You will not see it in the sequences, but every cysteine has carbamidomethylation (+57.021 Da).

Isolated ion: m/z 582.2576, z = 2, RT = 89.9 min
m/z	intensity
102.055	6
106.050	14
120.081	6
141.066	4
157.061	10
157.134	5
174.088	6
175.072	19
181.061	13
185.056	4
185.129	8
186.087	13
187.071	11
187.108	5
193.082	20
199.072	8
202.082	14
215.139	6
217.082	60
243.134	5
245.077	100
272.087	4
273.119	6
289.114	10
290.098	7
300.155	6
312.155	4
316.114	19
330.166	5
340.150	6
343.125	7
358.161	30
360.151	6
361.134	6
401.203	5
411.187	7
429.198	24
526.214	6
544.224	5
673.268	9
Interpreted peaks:
106.050 y1
193.082 y2
245.077 b2
358.161 b3
429.198 b4
544.224 b5
673.268 b6
175.072 y2-H2O
289.114 y3-H2O
290.098 y3-NH3
360.151 y4-H2O
361.134 y4-NH3
340.150 b3-H2O
411.187 b4-H2O
526.214 b5-H2O
217.082 a2
330.166 a3
401.203 a4
157.134 internal LA-CO
174.088 internal NS-CO
185.129 internal LA
186.087 internal AN
187.071 internal AD
202.082 internal NS
215.139 internal EL-CO
243.134 internal EL
273.119 internal ANS
300.155 internal LAD
316.114 internal ADE
102.055 immonium E
Possible peptides:
  DELADEIANSS - high, 99%
Modified residues: none; Theoretical neutral mass: 1162.4990 Da; Precursor mass error: +1.4 ppm; Matched intensity: 87%; Bond coverage: 7 of 10; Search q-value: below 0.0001; From protein: Myosin-9 (MYH9, P35579); Protein positions: 1704-1714; Taxon: Homo sapiens

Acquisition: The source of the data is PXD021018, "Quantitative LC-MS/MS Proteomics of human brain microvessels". Sample organism: Homo sapiens. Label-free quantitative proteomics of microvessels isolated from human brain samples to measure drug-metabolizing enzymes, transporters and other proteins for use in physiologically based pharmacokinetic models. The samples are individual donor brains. Conditions of this sample: material: brain microvessels; extract: tryptic peptides (FASP). Proteins were cut into peptides with trypsin. MS/MS on Q Exactive HF, fragmentation by HCD.